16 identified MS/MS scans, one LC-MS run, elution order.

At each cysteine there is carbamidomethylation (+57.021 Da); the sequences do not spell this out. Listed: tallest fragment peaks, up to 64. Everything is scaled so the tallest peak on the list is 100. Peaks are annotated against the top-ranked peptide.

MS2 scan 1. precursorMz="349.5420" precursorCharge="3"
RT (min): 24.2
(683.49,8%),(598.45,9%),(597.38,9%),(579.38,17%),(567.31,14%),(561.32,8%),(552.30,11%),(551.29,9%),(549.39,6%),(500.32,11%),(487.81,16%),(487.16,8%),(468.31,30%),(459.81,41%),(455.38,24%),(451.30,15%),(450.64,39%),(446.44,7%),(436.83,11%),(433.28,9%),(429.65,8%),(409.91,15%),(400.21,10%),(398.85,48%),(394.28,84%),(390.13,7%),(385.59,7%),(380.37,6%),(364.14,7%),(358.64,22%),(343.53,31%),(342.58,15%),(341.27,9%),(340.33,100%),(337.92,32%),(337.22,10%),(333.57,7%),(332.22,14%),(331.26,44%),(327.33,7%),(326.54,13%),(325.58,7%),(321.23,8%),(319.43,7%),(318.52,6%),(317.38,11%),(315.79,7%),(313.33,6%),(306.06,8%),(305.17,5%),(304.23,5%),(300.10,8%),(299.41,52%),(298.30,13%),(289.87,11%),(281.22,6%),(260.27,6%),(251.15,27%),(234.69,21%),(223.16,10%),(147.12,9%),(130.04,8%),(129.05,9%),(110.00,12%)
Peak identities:
- 394.28: b7++
- 398.85: y7++
- 331.26: y3
- 450.64: b8++
- 343.53: parent-H2O+++
- 468.31: y4
- 251.15: b2
- 455.38: y8++
- 358.64: b6++
- 234.69: y4++
- 579.38: b5
- 451.30: b4
- 110.00: imm H
- 223.16: a2
- 147.12: y1
- 433.28: b4-H2O
- 683.49: y6
- 561.32: b5-H2O
- 364.14: b3
- 281.22: b5-H2O++
- 260.27: y2
- 313.33: y3-H2O
Interpretation: HLLSQHALK (confidence 0.99)
Error: +0.9 ppm

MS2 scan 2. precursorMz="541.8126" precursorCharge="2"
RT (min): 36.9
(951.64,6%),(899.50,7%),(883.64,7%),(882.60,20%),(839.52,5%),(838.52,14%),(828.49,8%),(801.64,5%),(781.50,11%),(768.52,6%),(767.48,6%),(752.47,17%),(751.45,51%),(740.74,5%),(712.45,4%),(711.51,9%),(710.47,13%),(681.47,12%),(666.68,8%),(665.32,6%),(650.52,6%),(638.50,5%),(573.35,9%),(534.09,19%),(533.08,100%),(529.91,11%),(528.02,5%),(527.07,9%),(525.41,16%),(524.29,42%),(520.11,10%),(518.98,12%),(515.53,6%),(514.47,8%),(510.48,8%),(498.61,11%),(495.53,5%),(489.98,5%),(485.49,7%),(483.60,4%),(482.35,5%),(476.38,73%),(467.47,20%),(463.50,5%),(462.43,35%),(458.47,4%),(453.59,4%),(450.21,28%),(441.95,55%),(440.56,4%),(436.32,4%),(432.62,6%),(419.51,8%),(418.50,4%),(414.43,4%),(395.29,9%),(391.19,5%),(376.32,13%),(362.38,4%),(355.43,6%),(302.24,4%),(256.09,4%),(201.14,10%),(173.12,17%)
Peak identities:
- 533.08: parent-H2O++
- 476.38: b9++
- 441.95: y8++
- 882.60: y8
- 173.12: a2
- 838.52: b8
- 710.47: y6
- 498.61: y9++
- 781.50: y7
- 201.14: b2
- 573.35: y5
- 883.64: y8 13C
- 767.48: b7
- 951.64: b9
- 638.50: b6
- 839.52: b8 13C
- 482.35: a5
- 302.24: b3
Interpretation: SITAHKEAIL (confidence 0.99)
Error: -2.3 ppm

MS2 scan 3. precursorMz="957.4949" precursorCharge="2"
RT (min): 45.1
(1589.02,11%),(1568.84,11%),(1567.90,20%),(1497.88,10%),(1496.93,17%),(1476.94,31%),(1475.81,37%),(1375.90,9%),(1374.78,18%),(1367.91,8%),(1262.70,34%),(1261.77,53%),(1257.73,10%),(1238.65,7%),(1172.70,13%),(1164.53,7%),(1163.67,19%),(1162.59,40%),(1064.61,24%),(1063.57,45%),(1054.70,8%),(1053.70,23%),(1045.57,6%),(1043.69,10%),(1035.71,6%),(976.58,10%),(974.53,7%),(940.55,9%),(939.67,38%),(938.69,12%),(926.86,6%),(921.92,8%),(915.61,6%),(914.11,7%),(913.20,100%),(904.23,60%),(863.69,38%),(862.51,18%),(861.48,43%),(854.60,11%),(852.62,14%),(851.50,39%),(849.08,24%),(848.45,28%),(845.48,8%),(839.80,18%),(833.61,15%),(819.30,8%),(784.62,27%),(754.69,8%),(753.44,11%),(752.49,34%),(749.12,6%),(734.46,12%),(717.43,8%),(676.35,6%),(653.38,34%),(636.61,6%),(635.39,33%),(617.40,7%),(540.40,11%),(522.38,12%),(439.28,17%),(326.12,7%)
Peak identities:
- 913.20: b17++
- 1261.77: y12
- 1063.57: y10
- 861.48: y8
- 1162.59: y11
- 851.50: b8
- 863.69: y16++
- 1475.81: y14
- 752.49: b7
- 1262.70: y12 13C
- 653.38: b6
- 635.39: b6-H2O
- 1476.94: y14 13C
- 848.45: b16++
- 784.62: b15++
- 1064.61: y10 13C
- 1053.70: b10
- 1567.90: b15
- 1163.67: y11 13C
- 1374.78: y13
- 862.51: y8 13C
- 439.28: b4
- 1496.93: b14
- 833.61: b8-H2O
- 852.62: b8 13C
- 938.69: b9
- 734.46: b7-H2O
- 522.38: b5-H2O
- 753.44: b7 13C
- 854.60: y16-H2O++
- 1589.02: y15
- 540.40: b5
- 1568.84: b15 13C
- 976.58: y9
- 1497.88: b14 13C
- 1375.90: y13 13C
- 1367.91: b13
- 1054.70: b10 13C
- 326.12: b3
- 1238.65: b12
- 749.12: b14++
- 1045.57: y10-H2O
- 676.35: y6
- 1035.71: b10-H2O
Interpretation: TSHITIVVSDGKEEAKEA (confidence 0.99)
Error: +0.6 ppm

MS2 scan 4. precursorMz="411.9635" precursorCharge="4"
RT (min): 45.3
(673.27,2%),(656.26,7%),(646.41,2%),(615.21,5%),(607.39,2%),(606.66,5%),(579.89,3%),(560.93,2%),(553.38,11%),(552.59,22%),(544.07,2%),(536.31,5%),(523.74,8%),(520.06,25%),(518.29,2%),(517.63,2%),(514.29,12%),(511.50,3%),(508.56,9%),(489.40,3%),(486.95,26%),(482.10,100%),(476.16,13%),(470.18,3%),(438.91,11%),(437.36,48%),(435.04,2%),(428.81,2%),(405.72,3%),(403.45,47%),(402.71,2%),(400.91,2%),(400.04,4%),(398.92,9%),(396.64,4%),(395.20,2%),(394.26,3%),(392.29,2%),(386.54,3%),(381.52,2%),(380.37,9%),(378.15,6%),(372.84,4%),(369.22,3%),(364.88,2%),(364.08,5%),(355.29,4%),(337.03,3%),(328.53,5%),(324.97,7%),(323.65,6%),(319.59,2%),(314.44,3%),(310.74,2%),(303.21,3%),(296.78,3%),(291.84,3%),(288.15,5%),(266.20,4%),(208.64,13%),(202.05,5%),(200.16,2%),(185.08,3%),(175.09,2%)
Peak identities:
- 482.10: y12+++
- 437.36: y7++
- 486.95: y8++
- 520.06: y13+++
- 208.64: y3++
- 514.29: y4-NH3 or y13-H2O+++
- 380.37: y6++
- 202.05: b2
- 673.27: b6
Interpretation: SNERGEVNIDDLKR (confidence 0.99)
Error: +1.3 ppm

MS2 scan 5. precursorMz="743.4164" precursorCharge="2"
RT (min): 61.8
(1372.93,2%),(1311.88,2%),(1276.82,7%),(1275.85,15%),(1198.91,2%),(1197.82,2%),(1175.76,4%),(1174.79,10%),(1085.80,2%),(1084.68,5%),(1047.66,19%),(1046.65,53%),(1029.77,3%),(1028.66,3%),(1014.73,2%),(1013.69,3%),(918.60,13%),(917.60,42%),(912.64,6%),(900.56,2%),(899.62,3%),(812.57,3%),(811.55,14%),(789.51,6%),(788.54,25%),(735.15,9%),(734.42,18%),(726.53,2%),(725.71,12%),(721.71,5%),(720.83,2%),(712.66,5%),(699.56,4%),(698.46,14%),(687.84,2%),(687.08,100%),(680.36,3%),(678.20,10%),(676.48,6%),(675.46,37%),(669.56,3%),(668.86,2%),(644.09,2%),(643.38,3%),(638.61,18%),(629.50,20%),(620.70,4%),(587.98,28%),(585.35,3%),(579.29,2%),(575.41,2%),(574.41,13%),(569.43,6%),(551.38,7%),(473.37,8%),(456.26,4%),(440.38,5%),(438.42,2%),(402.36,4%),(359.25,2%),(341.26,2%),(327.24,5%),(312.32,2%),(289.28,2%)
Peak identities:
- 687.08: y12++
- 1046.65: y9
- 917.60: y8
- 675.46: y6
- 587.98: y10++
- 788.54: y7
- 629.50: y11-H2O++
- 1047.66: y9 13C
- 638.61: y11++
- 734.42: parent-H2O++
- 1275.85: y11
- 698.46: b6
- 811.55: b7
- 918.60: y8 13C
- 574.41: y5
- 678.20: y12-H2O++
- 1174.79: y10
- 473.37: y4
- 1276.82: y11 13C
- 551.38: b5-H2O
- 912.64: b8
- 789.51: y7 13C
- 676.48: y6 13C
- 569.43: b5
- 440.38: b4
- 1084.68: b10
- 402.36: y3
- 1175.76: y10 13C
- 456.26: y4-NH3
- 699.56: b6 13C
- 1013.69: b9
- 812.57: b7 13C
- 1028.66: y9-H2O
- 680.36: b6-H2O
- 899.62: y8-H2O
- 312.32: b3
- 289.28: y2
- 575.41: y5 13C
- 1197.82: b11
- 1372.93: y12
- 1311.88: b12
- 1085.80: b10 13C
- 1014.73: b9 13C
- 1198.91: b11 13C
Interpretation: IPTKEEITTAINR (confidence 0.99)
Error: -1.1 ppm

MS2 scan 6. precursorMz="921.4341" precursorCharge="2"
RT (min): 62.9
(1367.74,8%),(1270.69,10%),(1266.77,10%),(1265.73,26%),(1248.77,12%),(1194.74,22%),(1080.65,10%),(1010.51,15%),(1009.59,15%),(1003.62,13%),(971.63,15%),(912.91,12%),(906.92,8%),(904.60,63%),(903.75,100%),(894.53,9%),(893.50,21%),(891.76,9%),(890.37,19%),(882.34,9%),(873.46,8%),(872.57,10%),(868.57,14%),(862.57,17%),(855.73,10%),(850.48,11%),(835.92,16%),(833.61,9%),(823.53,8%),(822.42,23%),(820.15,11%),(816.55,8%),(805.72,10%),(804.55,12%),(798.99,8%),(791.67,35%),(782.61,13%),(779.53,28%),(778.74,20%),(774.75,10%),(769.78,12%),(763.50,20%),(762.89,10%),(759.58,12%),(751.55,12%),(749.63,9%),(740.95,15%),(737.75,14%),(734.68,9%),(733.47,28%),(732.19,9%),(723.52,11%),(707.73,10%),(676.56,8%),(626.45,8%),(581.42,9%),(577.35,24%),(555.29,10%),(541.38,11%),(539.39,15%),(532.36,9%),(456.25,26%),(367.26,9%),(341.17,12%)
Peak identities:
- 791.67: y15++
- 733.47: y7
- 1265.73: y12 or b12
- 577.35: y5 or b5
- 1194.74: y11
- 862.57: y8
- 1009.59: y9
- 740.95: y14++
- 1248.77: b12-NH3 or y12-NH3
- 1080.65: y10
- 833.61: b8
- 676.56: y6
- 816.55: b8-NH3
- 798.99: b15++
Interpretation: IFTNTANAM[Oxidation]EGVTDDVK (confidence 0.99)
Error: +1.3 ppm

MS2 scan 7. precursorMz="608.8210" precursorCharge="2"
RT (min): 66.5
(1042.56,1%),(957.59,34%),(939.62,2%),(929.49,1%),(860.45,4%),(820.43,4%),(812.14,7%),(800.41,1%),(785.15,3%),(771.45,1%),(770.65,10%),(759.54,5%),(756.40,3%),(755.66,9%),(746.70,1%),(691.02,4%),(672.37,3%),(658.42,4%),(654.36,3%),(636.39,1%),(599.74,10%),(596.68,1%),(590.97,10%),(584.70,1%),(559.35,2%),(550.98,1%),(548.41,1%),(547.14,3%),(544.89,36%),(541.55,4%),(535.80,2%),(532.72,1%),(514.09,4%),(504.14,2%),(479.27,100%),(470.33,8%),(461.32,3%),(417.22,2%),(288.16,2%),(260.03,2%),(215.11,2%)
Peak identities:
- 479.27: y8++
- 544.89: y9++
- 957.59: y8
- 599.74: parent-H2O++
- 470.33: y8-H2O++
- 759.54: y6
- 658.42: y5
- 860.45: y7
- 672.37: b7
- 654.36: b7-H2O
- 559.35: b6
- 417.22: y3
- 260.03: b3
- 800.41: b8
- 929.49: b9
- 1042.56: b10
Interpretation: GAMPTTIQELR (confidence 0.99)
Error: -0.6 ppm

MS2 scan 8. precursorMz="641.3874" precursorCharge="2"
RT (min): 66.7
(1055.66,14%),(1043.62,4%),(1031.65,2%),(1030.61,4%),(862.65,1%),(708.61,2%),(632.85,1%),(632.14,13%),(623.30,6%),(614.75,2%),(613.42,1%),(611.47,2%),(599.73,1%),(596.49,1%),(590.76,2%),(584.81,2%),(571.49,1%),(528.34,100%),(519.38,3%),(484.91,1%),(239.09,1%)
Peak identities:
- 528.34: y9++
- 1055.66: y9
- 632.14: parent-H2O++
- 519.38: y9-H2O++
- 708.61: y6
- 584.81: y10++
Interpretation: IIPSYHALIVR (confidence 0.90)
Error: -0.2 ppm

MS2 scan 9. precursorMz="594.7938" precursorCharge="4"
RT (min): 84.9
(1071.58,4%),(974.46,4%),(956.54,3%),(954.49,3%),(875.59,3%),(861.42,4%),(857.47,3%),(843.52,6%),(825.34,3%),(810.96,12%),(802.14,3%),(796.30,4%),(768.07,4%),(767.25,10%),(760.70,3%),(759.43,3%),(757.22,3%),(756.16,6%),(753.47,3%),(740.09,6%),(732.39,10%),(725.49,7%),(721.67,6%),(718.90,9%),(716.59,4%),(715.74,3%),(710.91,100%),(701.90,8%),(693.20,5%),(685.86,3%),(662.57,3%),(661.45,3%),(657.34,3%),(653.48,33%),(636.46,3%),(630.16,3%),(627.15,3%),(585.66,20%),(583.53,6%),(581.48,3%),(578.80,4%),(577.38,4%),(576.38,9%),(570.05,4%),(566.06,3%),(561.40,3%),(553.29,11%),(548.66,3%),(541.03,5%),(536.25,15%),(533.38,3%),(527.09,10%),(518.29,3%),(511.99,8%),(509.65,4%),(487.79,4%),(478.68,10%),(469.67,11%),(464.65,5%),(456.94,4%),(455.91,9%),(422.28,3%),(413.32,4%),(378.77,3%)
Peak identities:
- 710.91: y13++
- 653.48: y12++
- 536.25: b9++
- 810.96: y15++
- 553.29: y10++
- 767.25: y14++
- 478.68: b8++
- 1071.58: b9
- 661.45: y6
- 533.38: y5
- 956.54: b8
- 875.59: y16++
Interpretation: VNHEFESLDLSSEVEKGESIK (confidence 0.99)
Error: -1.3 ppm

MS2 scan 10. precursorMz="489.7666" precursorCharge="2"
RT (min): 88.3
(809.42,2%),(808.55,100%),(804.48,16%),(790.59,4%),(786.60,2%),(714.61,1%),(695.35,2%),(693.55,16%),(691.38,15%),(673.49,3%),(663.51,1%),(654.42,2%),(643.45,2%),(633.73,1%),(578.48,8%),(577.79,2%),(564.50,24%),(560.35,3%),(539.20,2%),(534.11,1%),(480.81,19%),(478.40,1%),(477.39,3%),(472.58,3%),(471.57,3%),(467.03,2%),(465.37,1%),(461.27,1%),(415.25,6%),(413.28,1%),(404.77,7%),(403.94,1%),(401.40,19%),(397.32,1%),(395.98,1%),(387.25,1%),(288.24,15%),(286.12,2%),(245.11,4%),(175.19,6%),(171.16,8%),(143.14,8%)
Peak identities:
- 808.55: y6
- 564.50: y4
- 480.81: parent-H2O++
- 401.40: y3
- 804.48: b7
- 693.55: y5
- 691.38: b6
- 288.24: y2
- 171.16: b2
- 578.48: b5
- 143.14: a2
- 404.77: y6++
- 415.25: b4
- 175.19: y1
- 790.59: y6-H2O
- 560.35: b5-H2O
- 673.49: b6-H2O
- 286.12: b3
- 809.42: y6 13C
Interpretation: GIDEYLIR (confidence 0.99)
Error: +0.5 ppm

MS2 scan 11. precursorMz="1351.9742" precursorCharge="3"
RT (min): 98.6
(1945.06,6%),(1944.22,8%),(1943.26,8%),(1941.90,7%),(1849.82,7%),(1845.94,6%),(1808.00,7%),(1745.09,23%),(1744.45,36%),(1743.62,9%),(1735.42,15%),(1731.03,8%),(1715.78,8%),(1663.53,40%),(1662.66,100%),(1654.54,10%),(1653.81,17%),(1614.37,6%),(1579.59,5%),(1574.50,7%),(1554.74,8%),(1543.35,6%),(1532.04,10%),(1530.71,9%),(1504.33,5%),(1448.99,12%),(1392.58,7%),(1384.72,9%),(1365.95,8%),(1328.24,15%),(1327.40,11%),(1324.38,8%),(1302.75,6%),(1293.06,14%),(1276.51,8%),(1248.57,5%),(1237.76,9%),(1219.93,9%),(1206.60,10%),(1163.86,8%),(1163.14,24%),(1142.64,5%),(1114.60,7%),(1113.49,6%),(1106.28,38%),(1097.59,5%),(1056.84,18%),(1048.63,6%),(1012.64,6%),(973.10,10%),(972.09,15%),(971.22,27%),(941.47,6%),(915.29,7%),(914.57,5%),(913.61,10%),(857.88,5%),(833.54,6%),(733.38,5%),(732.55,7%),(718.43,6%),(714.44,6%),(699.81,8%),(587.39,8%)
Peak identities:
- 1106.28: b20++
- 971.22: y19++
- 1163.14: y23++
- 1327.40: y27++
- 1743.62: y34++
- 1384.72: b11-NH3
- 1219.93: y24++
- 699.81: y14++
- 587.39: y6
- 732.55: b5
- 714.44: b5-H2O
- 718.43: y7
- 1048.63: b19-H2O++
- 857.88: y17++
- 1142.64: b9-NH3
Interpretation: YYNKYPTTQIEASGLDVGLPEGQMGNSEVGHMNIGAGR (confidence 0.90)
Error: +0.3 ppm

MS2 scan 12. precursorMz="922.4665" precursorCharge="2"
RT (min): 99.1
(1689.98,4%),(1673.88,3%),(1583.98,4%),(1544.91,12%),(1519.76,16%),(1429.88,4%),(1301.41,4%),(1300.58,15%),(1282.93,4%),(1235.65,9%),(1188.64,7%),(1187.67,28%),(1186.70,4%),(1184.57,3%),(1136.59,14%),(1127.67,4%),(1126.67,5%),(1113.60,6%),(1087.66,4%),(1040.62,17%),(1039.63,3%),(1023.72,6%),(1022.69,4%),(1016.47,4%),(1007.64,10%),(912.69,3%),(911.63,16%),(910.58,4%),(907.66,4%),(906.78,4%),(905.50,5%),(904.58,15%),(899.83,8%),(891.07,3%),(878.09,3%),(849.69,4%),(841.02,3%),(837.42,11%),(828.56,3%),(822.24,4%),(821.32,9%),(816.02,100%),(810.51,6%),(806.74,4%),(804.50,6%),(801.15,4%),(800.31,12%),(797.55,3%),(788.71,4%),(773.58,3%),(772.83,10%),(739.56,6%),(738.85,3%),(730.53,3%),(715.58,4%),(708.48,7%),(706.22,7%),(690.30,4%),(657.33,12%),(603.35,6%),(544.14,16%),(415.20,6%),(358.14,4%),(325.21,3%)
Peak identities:
- 1136.59: y9
- 837.42: b7
- 1007.64: y8
- 821.32: y6
- 1235.65: y10
- 708.48: b6
- 804.50: y6-NH3
- 690.30: b6-H2O
- 1583.98: b13
- 822.24: y6 13C
- 797.55: y13++
Interpretation: YSTEKVESVWNFINK (confidence 0.90)
Error: +1.8 ppm

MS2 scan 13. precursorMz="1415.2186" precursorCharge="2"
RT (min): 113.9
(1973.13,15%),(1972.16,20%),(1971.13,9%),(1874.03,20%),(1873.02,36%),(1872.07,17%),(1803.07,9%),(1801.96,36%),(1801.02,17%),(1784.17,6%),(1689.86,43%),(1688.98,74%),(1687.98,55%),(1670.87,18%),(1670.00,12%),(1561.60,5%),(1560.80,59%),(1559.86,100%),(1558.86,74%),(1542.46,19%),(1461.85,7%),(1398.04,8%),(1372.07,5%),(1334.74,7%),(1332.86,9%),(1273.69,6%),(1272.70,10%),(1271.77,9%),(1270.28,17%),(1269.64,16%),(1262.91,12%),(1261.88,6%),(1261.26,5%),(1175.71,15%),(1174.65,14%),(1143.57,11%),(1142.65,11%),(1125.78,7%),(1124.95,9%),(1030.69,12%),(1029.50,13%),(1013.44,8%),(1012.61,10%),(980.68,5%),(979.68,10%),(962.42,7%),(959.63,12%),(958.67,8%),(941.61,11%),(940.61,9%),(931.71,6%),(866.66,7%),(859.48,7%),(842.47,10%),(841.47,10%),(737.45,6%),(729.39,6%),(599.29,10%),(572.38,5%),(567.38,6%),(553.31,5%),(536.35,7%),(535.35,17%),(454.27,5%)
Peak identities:
- 1558.86: y16
- 1687.98: y17
- 1670.87: y17-NH3
- 1872.07: y19
- 1801.02: y18
- 535.35: y5
- 1174.65: y12
- 1029.50: b9
- 941.61: b8-NH3
- 1142.65: b10
- 1012.61: b9-NH3
- 599.29: b5-H2O
- 842.47: b7-NH3
- 841.47: b7-H2O
- 940.61: b8-H2O
- 1271.77: b11
- 1332.86: y14
- 1971.13: y20
- 958.67: b8
- 1013.44: b9-NH3 13C
- 859.48: b7
- 536.35: y5 13C
- 1461.85: y15
- 1261.88: y13
- 729.39: b6-NH3
Interpretation: EYPNIEIVAIEPEASPVLSGGEPGPHK (confidence 0.90)
Error: -0.2 ppm

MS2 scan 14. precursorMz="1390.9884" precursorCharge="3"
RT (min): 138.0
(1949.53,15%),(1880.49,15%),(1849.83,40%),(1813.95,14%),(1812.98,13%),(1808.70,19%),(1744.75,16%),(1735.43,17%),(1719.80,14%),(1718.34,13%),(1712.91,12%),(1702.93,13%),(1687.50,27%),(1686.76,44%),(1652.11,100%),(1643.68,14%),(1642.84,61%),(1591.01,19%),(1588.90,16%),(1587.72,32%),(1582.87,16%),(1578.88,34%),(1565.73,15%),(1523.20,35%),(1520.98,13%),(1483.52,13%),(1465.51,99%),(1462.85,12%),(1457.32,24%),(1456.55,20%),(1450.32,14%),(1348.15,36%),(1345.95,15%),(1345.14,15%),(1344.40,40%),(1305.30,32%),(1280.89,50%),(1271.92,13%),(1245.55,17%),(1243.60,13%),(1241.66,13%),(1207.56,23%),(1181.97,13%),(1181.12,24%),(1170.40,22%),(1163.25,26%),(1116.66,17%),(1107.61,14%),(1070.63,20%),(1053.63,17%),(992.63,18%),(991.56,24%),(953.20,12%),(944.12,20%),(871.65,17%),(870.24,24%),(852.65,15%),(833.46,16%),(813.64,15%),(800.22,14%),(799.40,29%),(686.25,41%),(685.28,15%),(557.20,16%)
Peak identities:
- 1686.76: y30++
- 686.25: b6
- 1344.40: y24++
- 799.40: b7
- 870.24: b8
- 991.56: y9
- 1170.40: b21++
- 1070.63: b19++
- 1591.01: b28++ or y14
- 992.63: y9 13C
- 833.46: y7
- 557.20: b5
- 800.22: b7 13C
- 1719.80: y15
- 1243.60: b11
- 1702.93: y15-NH3
- 1462.85: y13
Interpretation: [Gln->pyro-Glu]-QMQGEEIAEEDLQKAQEQAQAIEKDENISALMNAEQK (confidence 0.90)
Error: +1.6 ppm

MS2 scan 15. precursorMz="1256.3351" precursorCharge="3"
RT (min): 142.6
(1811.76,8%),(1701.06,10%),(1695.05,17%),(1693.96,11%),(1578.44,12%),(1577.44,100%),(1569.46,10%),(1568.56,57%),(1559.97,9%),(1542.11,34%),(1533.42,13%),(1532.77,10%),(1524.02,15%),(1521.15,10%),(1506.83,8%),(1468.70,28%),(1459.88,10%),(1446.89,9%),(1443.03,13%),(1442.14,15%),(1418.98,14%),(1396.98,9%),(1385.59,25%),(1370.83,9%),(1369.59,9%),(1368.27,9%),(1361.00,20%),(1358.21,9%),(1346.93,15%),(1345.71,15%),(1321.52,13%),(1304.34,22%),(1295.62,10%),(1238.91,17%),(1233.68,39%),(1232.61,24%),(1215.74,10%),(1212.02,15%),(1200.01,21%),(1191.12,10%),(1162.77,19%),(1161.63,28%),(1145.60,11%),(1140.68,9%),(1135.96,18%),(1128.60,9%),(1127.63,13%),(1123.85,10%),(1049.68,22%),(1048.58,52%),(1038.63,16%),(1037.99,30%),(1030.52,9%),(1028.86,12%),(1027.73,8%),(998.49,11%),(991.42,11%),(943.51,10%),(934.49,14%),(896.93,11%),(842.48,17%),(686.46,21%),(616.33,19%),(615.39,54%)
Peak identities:
- 615.39: y5
- 1048.58: y9
- 1161.63: y10
- 1385.59: y24++
- 1232.61: y11
- 1049.68: y9 13C
- 1200.01: y21++
- 686.46: y6
- 1162.77: y10 13C
- 616.33: y5 13C
- 1135.96: y20++
- 1345.71: y12
- 1442.14: y25++
- 1212.02: b21++
- 934.49: y8
- 1127.63: b10
- 1693.96: b15
- 998.49: b9
- 1701.06: y15
- 1030.52: y9-H2O
- 1128.60: b10 13C
- 1369.59: b12
Interpretation: ALNDETLQIELEKPVPYINQLLALNTFAPQNEK (confidence 0.90)
Error: +0.1 ppm

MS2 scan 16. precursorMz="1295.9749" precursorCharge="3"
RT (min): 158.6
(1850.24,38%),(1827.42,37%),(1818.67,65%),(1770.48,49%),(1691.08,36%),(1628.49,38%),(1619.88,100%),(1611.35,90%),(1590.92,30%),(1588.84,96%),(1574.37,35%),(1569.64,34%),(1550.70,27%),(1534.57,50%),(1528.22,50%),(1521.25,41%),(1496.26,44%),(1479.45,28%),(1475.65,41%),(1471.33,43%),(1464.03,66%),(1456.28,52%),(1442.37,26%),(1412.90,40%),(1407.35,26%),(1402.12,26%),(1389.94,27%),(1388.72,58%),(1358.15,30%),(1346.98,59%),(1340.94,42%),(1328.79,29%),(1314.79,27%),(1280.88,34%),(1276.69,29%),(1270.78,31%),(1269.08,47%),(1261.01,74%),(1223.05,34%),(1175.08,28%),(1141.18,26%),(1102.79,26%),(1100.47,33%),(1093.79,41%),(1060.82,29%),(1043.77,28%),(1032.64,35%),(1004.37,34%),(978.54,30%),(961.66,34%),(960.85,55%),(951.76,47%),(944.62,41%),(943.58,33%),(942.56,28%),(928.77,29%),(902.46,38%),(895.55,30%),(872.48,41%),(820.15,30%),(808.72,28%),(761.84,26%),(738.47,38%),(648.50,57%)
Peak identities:
- 1619.88: b32++
- 1588.84: b16
- 1464.03: b29++
- 1346.98: y13
- 648.50: y6
- 960.85: y9 or y19++
- 1456.28: y28++
- 1534.57: y30++
- 1770.48: b35++
- 1475.65: y14 or b15
- 1850.24: y18
- 738.47: b15++ or y14++
- 1032.64: b11
- 1004.37: y29+++
- 1270.78: y24++ or b25++
- 1590.92: y15
- 1328.79: b14-H2O or y13-H2O
- 942.56: y9-H2O
- 1407.35: b28++
- 761.84: y7
Interpretation: SIMGVMSLGVGKDAEITIYADGSDESDAIQAISDVLSK (confidence 0.90)
Error: +3.0 ppm

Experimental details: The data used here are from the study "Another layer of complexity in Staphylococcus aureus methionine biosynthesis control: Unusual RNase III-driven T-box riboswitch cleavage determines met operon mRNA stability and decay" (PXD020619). This sample is of Staphylococcus aureus subsp. aureus str. Newman origin. For digestion, trypsin was used. The peptide ions were fragmented by CID. Fragment tolerance: 0.5 m/z.